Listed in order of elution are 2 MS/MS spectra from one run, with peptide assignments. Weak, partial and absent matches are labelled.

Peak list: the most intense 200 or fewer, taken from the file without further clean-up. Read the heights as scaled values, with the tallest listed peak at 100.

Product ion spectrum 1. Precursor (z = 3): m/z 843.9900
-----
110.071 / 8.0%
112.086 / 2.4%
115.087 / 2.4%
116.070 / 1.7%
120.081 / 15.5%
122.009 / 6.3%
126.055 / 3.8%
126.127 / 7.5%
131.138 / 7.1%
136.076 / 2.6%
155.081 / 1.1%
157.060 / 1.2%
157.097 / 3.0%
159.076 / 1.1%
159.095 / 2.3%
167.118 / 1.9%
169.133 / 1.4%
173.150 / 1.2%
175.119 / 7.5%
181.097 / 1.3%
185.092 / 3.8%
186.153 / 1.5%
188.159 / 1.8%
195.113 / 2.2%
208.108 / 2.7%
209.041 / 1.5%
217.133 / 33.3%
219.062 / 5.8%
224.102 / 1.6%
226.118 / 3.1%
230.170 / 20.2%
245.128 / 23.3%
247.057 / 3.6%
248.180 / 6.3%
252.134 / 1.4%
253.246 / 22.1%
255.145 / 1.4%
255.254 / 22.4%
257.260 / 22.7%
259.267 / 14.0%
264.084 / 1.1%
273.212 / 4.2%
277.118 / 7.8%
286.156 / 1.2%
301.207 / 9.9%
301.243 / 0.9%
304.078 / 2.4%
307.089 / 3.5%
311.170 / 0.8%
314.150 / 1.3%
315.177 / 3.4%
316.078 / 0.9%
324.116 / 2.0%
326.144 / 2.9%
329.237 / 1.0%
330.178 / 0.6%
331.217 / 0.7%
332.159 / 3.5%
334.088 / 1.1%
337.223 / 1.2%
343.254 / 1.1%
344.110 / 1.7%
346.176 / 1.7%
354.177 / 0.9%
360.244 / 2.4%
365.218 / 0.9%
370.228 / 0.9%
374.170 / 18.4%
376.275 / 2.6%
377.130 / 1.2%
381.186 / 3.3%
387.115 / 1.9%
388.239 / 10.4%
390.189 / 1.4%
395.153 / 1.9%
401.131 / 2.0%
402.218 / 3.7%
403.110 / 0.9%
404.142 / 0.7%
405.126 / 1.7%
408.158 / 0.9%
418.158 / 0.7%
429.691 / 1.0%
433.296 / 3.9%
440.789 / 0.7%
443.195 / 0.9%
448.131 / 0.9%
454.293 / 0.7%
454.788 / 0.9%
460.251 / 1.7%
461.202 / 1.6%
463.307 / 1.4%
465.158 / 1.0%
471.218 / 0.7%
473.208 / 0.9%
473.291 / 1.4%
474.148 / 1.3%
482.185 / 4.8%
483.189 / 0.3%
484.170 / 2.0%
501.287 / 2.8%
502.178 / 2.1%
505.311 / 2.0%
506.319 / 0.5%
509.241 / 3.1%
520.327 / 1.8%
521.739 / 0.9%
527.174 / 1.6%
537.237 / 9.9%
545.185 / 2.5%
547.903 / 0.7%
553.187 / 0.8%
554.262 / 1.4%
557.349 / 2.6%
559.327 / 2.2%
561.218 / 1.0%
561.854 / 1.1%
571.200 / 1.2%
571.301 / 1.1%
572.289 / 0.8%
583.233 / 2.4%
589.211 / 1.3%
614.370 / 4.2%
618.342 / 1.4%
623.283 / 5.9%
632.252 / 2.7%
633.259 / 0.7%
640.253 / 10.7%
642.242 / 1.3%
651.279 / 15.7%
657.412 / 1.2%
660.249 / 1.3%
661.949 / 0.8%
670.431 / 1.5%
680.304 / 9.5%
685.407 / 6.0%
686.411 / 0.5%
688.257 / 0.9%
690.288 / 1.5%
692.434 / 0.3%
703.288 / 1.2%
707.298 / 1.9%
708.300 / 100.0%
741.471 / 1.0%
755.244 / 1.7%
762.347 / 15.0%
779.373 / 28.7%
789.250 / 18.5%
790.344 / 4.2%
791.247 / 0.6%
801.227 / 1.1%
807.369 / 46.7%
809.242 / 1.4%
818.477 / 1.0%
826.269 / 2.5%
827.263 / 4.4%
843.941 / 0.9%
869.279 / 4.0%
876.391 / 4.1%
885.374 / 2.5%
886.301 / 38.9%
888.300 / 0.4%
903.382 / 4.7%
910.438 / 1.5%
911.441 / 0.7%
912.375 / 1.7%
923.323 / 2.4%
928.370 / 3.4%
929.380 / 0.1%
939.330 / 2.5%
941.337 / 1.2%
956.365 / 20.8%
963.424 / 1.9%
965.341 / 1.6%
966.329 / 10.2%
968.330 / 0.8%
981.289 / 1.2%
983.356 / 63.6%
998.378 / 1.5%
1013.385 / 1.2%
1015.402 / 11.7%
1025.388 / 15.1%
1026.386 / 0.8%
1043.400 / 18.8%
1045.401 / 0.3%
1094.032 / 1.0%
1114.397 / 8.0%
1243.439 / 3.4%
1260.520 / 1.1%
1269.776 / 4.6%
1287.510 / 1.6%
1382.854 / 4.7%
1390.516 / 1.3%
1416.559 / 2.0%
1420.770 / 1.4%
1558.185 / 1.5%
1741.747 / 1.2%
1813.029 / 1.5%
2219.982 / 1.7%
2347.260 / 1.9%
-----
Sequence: [+229.1629]-ASC[+45.9877]NGVC[+45.9877]SPFEMPPC[+45.9877]GTSAC[+45.9877]R [very likely]
Assignments:
  708.30 b5
  983.36 y9
  807.37 b6
  886.30 y8
  217.13 internal PF-CO
  779.37 a6
  245.13 internal PF
  956.37 b7
  230.17 tag ion
  1043.40 b8
  789.25 y7
  374.17 internal PFE
  651.28 b4
  120.08 imm F
  1025.39 b8-H2O
  1015.40 a8
  640.25 y6
  388.24 b2
  966.33 y9-NH3
  301.21 b1
  537.24 b3
  680.30 a5
  1114.40 y10
  277.12 internal FE
  175.12 y1
  126.13 reporter
  131.14 reporter
  623.28 a4
  219.06 internal PC[+45.9877]-CO
  482.19 y4
  273.21 a1
  790.34 b6-NH3
  869.28 y8-NH3
  185.09 internal SP
  247.06 internal PC[+45.9877]
  307.09 y2-NH3
  332.16 internal SPF
  1243.44 y11
  928.37 a7
  509.24 a3
  157.10 internal GV
  939.33 b7-NH3
  360.24 a2
  112.09 imm R-NH3
  583.23 y5
  304.08 internal PC[+45.9877]G
  195.11 internal PP
  502.18 internal PPC[+45.9877]GT
  401.13 internal PPC[+45.9877]G
  1416.56 b11
  324.12 y2
  167.12 internal PP-CO
  395.15 y3
  405.13 internal PC[+45.9877]GT
  344.11 internal PPC[+45.9877]
  461.20 internal SPFE
  965.34 y9-H2O
  1287.51 b10
  690.29 b5-H2O
  589.21 internal PPC[+45.9877]GTS
  1390.52 y12
  314.15 internal SPF-H2O
  334.09 internal C[+45.9877]SP
  159.08 internal GT
  465.16 y4-NH3
  408.16 internal FEM
  316.08 internal C[+45.9877]SP-H2O
  370.23 b2-H2O
  1026.39 b8-H2O 13C
  483.19 y4 13C
  929.38 a7 13C

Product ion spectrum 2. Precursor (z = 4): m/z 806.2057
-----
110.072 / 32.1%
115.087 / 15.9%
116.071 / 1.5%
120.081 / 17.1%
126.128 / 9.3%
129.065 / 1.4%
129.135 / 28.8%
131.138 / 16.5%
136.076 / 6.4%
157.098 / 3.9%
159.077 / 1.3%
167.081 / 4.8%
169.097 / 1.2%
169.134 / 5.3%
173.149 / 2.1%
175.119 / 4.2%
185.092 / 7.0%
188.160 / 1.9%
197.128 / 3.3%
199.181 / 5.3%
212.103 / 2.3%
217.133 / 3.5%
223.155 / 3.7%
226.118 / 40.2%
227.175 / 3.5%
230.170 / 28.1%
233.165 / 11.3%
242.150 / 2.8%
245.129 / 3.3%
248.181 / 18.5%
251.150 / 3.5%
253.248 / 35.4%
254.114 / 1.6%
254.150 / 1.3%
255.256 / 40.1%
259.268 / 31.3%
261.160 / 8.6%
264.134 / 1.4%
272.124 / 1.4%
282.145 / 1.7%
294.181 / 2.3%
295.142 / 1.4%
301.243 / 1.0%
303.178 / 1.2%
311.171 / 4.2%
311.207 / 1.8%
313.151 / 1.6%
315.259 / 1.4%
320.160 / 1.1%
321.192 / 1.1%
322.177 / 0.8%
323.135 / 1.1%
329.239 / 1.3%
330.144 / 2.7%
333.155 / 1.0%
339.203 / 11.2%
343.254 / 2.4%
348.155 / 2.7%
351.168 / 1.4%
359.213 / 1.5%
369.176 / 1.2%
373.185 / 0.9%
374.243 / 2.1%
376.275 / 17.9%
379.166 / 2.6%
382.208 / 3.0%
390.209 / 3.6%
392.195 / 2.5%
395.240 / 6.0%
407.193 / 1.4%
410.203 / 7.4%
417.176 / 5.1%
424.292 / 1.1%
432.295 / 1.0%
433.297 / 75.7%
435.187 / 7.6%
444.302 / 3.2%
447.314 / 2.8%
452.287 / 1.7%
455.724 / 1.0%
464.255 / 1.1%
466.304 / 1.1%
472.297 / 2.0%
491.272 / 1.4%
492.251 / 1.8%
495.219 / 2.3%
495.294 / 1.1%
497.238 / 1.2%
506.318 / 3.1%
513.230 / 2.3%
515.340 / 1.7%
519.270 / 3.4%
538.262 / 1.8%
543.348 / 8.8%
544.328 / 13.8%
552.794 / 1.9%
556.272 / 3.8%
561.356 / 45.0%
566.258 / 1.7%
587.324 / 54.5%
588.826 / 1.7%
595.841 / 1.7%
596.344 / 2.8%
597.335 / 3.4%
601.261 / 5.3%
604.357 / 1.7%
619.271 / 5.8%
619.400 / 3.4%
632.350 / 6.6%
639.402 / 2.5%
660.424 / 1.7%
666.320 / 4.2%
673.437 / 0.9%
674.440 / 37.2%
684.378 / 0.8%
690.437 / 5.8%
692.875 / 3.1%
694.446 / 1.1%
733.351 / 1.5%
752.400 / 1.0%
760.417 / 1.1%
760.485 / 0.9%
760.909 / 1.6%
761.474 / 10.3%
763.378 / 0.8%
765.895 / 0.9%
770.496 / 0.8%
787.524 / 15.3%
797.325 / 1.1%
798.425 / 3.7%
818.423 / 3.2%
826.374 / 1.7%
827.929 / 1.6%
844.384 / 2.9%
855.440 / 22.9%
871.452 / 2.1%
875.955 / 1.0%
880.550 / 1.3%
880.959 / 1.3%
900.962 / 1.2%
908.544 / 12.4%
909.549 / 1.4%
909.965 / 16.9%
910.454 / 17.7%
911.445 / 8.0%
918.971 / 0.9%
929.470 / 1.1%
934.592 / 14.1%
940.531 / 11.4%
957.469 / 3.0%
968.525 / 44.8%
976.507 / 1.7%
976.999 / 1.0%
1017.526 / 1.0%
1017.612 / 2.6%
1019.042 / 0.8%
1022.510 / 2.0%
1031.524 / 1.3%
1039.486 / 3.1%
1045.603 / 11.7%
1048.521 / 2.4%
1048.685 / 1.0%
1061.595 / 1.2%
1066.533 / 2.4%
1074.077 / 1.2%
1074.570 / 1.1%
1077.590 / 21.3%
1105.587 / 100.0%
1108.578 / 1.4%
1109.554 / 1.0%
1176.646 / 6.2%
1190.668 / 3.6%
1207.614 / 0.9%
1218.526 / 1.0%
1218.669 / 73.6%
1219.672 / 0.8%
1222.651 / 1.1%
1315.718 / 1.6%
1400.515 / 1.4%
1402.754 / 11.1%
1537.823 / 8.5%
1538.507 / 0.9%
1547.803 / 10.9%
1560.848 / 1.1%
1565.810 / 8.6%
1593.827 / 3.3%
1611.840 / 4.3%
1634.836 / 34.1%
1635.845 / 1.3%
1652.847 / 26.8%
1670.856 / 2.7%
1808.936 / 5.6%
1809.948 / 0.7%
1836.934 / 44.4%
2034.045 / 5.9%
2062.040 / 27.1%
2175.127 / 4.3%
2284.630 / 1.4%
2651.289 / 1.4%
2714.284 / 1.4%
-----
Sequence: [+229.1629]-T[+27.9949]IDPNGLHLPSYSPSPQLIFIIQGK[+229.1629] [likely]
Assignments:
  1105.59 b8
  433.30 y2
  1218.67 b9
  587.32 b3
  561.36 y3
  968.53 b7
  1836.93 b15
  226.12 internal PQ
  674.44 y4
  1634.84 b13-H2O
  110.07 imm H
  129.14 reporter
  230.17 tag ion
  2062.04 b17
  1652.85 b13
  855.44 b6
  1077.59 a8
  376.28 y1
  910.45 b15-NH3^2
  120.08 imm F
  909.97 b15-H2O^2
  131.14 reporter
  787.52 y5
  934.59 y6
  544.33 y3-NH3
  940.53 a7
  233.17 internal IF-CO
  339.20 internal PQL
  1402.75 b11
  1547.80 b12-H2O
  126.13 reporter
  543.35 y3-H2O
  261.16 internal IF
  1565.81 b12
  1537.82 a12
  435.19 internal PSYS
  410.20 internal PSPQ
  185.09 internal PS
  632.35 internal PNGLHL
  136.08 imm Y
  2034.05 a17
  619.27 internal PSYSPS
  1808.94 a15
  199.18 internal LI-CO
  167.08 internal PS-H2O
  2175.13 b18
  157.10 internal PS-CO
  223.16 internal LH-CO
  798.43 b5
  1190.67 a9
  251.15 internal LH
  227.18 internal LI
  519.27 internal PNGLH
  444.30 a2
  692.88 b11-H2O^2
  382.21 internal PNGL
  242.15 internal QL
  330.14 internal PSY-H2O
  348.16 internal PSY
  212.10 internal PN
  374.24 internal LIF
  472.30 b2
  452.29 internal PQLI
  282.15 internal PSP
  254.11 internal SPS-H2O
  313.15 internal SPQ
  1315.72 b10
  359.21 b1
  264.13 internal PSP-H2O
  272.12 internal SPS
  295.14 internal SPQ-H2O
  1635.85 b13-H2O 13C
  1031.52 b17^2
  369.18 internal SPSP
  918.97 b15^2
  770.50 y5-NH3
  684.38 b4
  1219.67 b9 13C
  1809.95 a15 13C

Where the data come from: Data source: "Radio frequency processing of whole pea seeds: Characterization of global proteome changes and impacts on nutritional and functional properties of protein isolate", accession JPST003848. Derived from Lathyrus oleraceus subsp. oleraceus. The digest was prepared with trypsin. What were the spectra measured on? Q Exactive.